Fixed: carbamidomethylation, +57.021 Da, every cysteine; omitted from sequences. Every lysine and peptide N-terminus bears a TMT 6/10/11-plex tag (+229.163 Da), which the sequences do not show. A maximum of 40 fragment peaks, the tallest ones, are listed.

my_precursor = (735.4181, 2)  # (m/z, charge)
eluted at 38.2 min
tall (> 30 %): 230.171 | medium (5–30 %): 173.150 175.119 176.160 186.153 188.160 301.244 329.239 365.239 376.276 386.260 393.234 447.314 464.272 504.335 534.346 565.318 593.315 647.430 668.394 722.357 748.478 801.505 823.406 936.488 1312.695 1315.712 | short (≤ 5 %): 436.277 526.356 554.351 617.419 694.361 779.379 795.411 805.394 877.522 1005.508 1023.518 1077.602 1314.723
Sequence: YAEETLSAK
Probability: 0.99
Molecular formula: C60[13C]8H110N12[15N]2O21 | Calculated mass: 1468.8179 Da | Mass error: +2.5 ppm | Bonds covered: 8 of 8 | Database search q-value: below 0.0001 | Protein match: Obscurin (Obscn, A2AAJ9) | Residues: 6756-6764 | Organism: Mus musculus | Residues the ladder does not order: none
Ion assignments: 230.17: cleaved tag, 365.24: a1, 376.28: y1, 393.23: b1, 436.28: a2, 447.31: y2, 464.27: b2, 534.35: y3, 565.32: a3, 593.32: b3, 647.43: y4, 694.36: a4, 722.36: b4, 748.48: y5, 795.41: a5, 805.39: b5-H2O, 823.41: b5, 877.52: y6, 936.49: b6, 1005.51: b7-H2O, 1023.52: b7, 1077.60: y8

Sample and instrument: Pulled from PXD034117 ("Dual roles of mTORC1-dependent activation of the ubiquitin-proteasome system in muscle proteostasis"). Organism of origin: Mus musculus. Sample details: material: skeletal muscle. The protease here was trypsin. Spectra were acquired on Q Exactive HF.